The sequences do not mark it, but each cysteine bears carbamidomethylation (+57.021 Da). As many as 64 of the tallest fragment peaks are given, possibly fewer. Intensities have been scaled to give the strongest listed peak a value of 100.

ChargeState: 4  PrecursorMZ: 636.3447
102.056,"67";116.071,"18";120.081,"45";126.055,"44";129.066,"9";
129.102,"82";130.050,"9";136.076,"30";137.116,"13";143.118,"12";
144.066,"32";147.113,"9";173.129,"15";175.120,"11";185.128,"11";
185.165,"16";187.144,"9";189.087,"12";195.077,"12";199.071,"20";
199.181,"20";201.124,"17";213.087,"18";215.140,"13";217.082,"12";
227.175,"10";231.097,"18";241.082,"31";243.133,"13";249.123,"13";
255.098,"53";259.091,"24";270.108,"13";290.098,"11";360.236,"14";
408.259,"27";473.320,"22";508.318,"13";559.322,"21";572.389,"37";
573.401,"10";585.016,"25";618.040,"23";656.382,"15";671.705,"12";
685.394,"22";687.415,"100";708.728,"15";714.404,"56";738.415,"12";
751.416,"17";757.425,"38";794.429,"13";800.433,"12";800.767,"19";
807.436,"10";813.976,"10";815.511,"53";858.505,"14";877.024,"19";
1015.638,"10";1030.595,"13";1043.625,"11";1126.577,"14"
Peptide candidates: {"(+42.01)-TEESSDVPRELIESIKDVIGRK": "very high"}
Mods: acetylation on the N-terminus | Calculated monoisotopic mass: 2541.3286 Da | Explained intensity: 69% | Cleavages seen: 14 of 21 | From protein: F-actin-uncapping protein LRRC16A (CARMIL1, Q5VZK9) | Residues: 2-23 | Precursor neutral mass: 2541.350 Da
What each peak is: y1+ +K (147.113) | y3+ +GR (360.236) | y4+ +I (473.320) | y5+ +V (572.389) | y6+ +D (687.415) | y7+ +K (815.511) | y7++ (408.259) | y9++ +SI (508.318) | y15++ (877.024) | y15+++ (585.016) | y16+++ +V (618.040) | y17+++ +D (656.382) | y18+++ +S (685.394) | y19+++ +S (714.404) | y20+++ +E (757.425) | y21+++ +E (800.433) | b1+ +(+42.01)-T (144.066) | y1-H2O+ (129.102) | b2-H2O+ (255.098) | a1+ (116.071) | internal SI-CO (173.129) | internal ES-CO (189.087) | internal ES-H2O (199.071) | internal LI-CO (199.181) | internal SI (201.124) | internal EL-CO (215.140) | internal ES (217.082) | internal LI (227.175) | internal EE-CO (231.097) | internal EE-H2O (241.082) | internal EL (243.133) | internal EE (259.091) | internal SSD (290.098) | internal PRELIE (738.415) | imm. E (102.056) | y21+++ iso1 (800.767)

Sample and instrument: Biological source: Homo sapiens. Sample details: material: breast tumour tissue (FFPE) spiked with super-SILAC mix. For digestion, trypsin was used. Precursor fragmentation: HCD.